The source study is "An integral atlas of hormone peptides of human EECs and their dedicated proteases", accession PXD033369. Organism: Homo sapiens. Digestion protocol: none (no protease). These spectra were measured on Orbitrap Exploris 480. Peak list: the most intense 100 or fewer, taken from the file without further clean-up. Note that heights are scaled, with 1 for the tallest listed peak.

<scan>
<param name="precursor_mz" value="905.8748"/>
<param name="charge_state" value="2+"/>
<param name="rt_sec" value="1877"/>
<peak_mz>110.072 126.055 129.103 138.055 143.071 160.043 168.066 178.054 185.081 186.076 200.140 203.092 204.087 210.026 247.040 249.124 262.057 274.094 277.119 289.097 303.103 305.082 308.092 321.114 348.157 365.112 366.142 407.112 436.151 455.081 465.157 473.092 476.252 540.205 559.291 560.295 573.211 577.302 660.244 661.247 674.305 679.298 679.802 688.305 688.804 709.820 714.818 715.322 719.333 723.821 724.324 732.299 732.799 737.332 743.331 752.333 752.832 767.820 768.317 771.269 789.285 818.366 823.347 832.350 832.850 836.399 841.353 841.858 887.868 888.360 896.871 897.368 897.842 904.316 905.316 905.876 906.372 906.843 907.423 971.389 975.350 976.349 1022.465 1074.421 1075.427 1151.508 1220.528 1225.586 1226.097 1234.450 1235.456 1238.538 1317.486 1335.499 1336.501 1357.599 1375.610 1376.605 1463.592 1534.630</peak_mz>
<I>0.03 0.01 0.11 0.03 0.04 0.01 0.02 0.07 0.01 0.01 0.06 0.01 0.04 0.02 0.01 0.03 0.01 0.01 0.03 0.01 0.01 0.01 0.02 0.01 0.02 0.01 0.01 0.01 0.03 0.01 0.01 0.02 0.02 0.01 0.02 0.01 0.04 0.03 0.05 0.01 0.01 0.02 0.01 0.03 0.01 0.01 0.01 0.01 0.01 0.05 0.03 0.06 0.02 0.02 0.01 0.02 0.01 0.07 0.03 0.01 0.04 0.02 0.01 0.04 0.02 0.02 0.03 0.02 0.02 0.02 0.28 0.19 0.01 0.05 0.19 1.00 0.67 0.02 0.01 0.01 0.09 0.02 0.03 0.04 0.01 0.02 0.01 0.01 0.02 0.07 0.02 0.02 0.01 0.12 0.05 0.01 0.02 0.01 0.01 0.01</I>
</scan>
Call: EFAKTC[Carbamidomethyl]VADESHAGC[Carbamidomethyl]E
How sure: 0.99
Elemental formula: C73H111N21O29S2; Error: +2.9 ppm; Intensity explained: 79%; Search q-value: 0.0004; Protein: Albumin (ALB, P02769); Species: Bos taurus; Precursor neutral mass: 1809.735 Da
Explained peaks: y2+ = 308.092; y3+ = 365.112; y4+ = 436.151; y5+ = 573.211; y6+ = 660.244; y7+ = 789.285; y9+ = 975.350; y10+ = 1074.421; y11+ = 1234.450; y12+ = 1335.499; y13+ = 1463.592; y13++ = 732.299; y14+ = 1534.630; y14++ = 767.820; y15++ = 841.353; b2+ = 277.119; b3+ = 348.157; b4+ = 476.252; b5+ = 577.302; b6+ = 737.332; b7+ = 836.399; b9+ = 1022.465; b10+ = 1151.508; b11+ = 1238.538; b12+ = 1375.610; b12++ = 688.305; b13++ = 723.821; b14++ = 752.333; b15++ = 832.350; y7-H2O+ = 771.269; y12-H2O+ = 1317.486; b5-H2O+ = 559.291; b11-H2O+ = 1220.528; b12-H2O+ = 1357.599; b12-H2O++ = 679.298; b13-H2O++ = 714.818; b14-H2O++ = 743.331; b15-H2O++ = 823.347; a2+ = 249.124; precursor-H2O++ = 896.871; precursor++ = 905.876; internal AK = 200.140; internal AGC[Carbamidomethyl] = 289.097; imm(H) = 110.072; b5-H2O+ M+1 = 560.295; y6+ M+1 = 661.247; b12-H2O++ M+1 = 679.802; b12++ M+1 = 688.804; b13-H2O++ M+1 = 715.322; b13++ M+1 = 724.324; y13++ M+1 = 732.799; b14++ M+1 = 752.832; y14++ M+1 = 768.317; b15++ M+1 = 832.850; y15++ M+1 = 841.858; precursor-H2O++ M+1 = 897.368; precursor++ M+1 = 906.372; y9+ M+1 = 976.349; y10+ M+1 = 1075.427; y11+ M+1 = 1235.456; y12+ M+1 = 1336.501; b12+ M+1 = 1376.605